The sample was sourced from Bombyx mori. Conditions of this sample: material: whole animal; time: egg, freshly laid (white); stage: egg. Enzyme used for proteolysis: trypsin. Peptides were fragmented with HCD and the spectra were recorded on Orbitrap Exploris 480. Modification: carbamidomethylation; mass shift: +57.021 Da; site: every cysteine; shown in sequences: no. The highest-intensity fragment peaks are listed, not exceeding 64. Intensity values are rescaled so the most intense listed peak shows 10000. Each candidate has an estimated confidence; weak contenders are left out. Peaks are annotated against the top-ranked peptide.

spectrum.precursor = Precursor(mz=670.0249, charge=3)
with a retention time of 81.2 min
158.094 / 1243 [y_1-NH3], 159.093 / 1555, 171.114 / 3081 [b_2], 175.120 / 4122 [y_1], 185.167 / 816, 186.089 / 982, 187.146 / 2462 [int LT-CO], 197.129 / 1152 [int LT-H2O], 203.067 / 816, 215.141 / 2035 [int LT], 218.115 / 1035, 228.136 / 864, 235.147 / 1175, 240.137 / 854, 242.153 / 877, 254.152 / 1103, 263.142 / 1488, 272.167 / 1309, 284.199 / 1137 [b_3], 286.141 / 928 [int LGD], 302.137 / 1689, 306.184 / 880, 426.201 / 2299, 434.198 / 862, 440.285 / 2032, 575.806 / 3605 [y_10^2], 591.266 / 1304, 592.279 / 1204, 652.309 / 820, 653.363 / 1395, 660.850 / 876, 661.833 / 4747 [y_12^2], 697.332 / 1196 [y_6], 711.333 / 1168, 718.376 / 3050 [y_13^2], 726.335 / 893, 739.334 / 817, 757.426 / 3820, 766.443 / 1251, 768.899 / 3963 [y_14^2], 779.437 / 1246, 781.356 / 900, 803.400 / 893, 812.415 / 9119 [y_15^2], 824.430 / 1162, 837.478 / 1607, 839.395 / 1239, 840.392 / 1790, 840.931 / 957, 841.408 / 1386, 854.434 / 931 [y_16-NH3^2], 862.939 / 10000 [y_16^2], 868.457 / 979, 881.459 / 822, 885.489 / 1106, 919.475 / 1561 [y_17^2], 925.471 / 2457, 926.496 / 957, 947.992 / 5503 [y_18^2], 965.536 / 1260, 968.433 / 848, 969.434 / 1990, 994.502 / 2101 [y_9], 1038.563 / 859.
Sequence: LGLTSTLGDRPSIGNYTSR [almost certain]
Modified residues: none | Molecular formula: C85H142N26O30 | Mass error: +7.1 ppm | Backbone bonds with an ion: 11 of 18 | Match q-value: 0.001 | Protein match: LEM domain-containing protein (101739908, A0A8R2LXJ7) | Residues: 227-245 | Species: Bombyx mori | Residues whose order the peaks leave open: G8-D9, P11-I13, G14-S18